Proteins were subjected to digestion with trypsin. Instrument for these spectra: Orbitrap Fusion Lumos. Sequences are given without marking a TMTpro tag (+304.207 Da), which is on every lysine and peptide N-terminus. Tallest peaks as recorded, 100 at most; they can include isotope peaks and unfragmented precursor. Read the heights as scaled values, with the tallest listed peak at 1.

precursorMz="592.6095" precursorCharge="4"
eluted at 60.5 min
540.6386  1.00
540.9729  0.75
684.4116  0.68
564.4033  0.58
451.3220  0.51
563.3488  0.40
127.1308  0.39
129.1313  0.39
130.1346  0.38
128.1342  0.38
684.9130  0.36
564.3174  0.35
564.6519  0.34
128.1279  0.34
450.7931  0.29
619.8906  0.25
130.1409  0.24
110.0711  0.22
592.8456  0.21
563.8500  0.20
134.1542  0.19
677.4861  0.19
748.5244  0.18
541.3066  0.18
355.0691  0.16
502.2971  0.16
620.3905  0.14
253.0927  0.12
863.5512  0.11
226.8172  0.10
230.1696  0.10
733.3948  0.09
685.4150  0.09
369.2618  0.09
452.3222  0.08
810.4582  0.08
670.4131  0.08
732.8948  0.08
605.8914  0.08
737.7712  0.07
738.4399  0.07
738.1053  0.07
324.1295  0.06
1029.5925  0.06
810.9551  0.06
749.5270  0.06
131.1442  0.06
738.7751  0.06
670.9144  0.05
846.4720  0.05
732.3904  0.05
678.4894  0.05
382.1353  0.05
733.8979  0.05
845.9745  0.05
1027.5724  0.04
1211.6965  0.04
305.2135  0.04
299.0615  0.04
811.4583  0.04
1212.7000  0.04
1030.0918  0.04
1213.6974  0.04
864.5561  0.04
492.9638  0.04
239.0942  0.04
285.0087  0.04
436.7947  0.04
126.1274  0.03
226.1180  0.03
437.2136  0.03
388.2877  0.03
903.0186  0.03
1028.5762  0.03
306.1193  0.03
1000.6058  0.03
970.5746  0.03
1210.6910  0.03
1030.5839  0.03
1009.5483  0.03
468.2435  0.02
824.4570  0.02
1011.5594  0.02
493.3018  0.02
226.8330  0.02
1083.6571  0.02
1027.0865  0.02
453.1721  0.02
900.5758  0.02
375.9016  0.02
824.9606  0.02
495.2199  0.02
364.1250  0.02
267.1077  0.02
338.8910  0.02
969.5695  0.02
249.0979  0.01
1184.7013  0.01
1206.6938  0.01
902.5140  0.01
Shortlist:
- KYPQLEHDAIIK (99%)
Error: -2.3 ppm
Share of listed intensity explained: 82%
Backbone bonds with an ion: 10 of 11
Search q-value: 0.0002
Observed mass: 2366.409 Da
Peaks accounted for: 540.6386 (b8^3), 540.9729 (b8^3+i), 684.4116 (b6^2), 564.4033 (y2), 451.3220 (y1), 563.3488 (b4^2), 127.1308 (reporter), 129.1313 (reporter), 130.1346 (reporter), 128.1342 (reporter), 684.9130 (b6^2+i), 564.3174 (b9^3), 564.6519 (b9^3+i), 128.1279 (reporter), 450.7931 (b2^2), 619.8906 (b5^2), 130.1409 (reporter), 110.0711 (imm(H)), 563.8500 (b4^2+i), 134.1542 (reporter), 677.4861 (y3), 748.5244 (y4), 541.3066 (b8^3+2i), 502.2971 (b7^3), 620.3905 (b5^2+i), 253.0927 (internal HD), 863.5512 (y5), 685.4150 (b6^2+2i), 369.2618 (b1^2), 452.3222 (y1+i), 810.4582 (b8^2), 324.1295 (internal HDA), 810.9551 (b8^2+i), 749.5270 (y4+i), 131.1442 (reporter), 846.4720 (b9^2+i), 678.4894 (y3+i), 382.1353 (internal EHD), 845.9745 (b9^2), 305.2135 (intact tag), 811.4583 (b8^2+2i), 864.5561 (y5+i), 126.1274 (reporter), 226.1180 (internal PQ), 437.2136 (internal HDAI), 1000.6058 (y6), 468.2435 (internal PQLE), 453.1721 (internal EHDA), 900.5758 (b2), 495.2199 (internal LEHD), 364.1250 (internal EHD-H2O), 267.1077 (internal EH), 249.0979 (internal EH-H2O), 902.5140 (b10^2)